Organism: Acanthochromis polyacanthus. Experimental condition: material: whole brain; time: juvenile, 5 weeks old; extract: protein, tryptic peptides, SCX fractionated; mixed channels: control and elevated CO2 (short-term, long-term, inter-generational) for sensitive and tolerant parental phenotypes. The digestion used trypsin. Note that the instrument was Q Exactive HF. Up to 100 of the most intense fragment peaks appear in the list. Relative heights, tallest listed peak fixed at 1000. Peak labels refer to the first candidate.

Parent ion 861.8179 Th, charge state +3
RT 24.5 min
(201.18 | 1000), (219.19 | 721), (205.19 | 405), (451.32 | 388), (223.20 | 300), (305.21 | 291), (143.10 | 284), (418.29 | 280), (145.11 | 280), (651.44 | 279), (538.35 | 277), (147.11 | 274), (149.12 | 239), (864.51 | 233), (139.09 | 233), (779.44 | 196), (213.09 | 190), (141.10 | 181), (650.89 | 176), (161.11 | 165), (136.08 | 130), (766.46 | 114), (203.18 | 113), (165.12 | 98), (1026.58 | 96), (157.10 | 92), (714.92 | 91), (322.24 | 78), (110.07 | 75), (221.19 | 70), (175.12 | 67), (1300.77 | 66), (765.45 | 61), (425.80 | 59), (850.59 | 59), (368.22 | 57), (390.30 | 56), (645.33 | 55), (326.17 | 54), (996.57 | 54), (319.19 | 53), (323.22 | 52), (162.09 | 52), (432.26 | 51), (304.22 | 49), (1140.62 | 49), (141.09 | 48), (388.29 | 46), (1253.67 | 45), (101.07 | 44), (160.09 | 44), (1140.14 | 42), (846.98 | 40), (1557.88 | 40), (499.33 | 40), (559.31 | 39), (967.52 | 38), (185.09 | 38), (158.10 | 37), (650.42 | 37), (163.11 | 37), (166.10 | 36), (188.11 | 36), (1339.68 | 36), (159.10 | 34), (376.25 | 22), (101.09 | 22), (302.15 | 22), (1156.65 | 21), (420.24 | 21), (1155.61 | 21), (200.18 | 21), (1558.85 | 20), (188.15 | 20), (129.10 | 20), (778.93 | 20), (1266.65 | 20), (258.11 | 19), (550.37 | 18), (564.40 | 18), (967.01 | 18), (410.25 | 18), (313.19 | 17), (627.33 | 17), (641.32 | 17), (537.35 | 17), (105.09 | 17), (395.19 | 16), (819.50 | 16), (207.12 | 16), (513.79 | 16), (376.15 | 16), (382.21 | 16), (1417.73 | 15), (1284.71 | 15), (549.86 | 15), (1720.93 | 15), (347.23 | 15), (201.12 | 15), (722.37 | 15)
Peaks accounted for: y1+ +K(itraq8) (451.32); y2+ +S (538.35); y3+ +L (651.44); y4+ +D (766.46); y5++ +P (432.26); y6+ +Y (1026.58); y6++ (513.79); y7+ +E (1155.61); b1+ +(itraq8)-L (418.29); b2+ +K(itraq8) (850.59); b2++ (425.80); b3++ +F (499.33); b4++ +T (549.86); b6+ +SD (1300.77); b6++ (650.89); b7++ +Q (714.92); b8+ +E (1557.88); b8++ (779.44); b9+ +Y (1720.93); b11++ +PD (967.01); y8-NH3+ (1266.65); a1+ (390.30); PDL internal (326.17); Q immonium (101.07); Y immonium (136.08); cleaved tag (305.21); b11++ 13C (967.52)
Putative peptide: (itraq8)-LK(itraq8)FTSDQEYPDLSK(itraq8)
Est. probability: 99%
Modified residues: an iTRAQ 8-plex tag on the N-terminus, an iTRAQ 8-plex tag on K2 and an iTRAQ 8-plex tag on K14
Elemental formula: C96[13C]21H187N26[15N]3O35
Calculated mass: 2582.4360 Da
Precursor error: -1.6 ppm
Intensity explained: 30%
Bonds covered: 12 of 13
Order taken from the database: S5-D6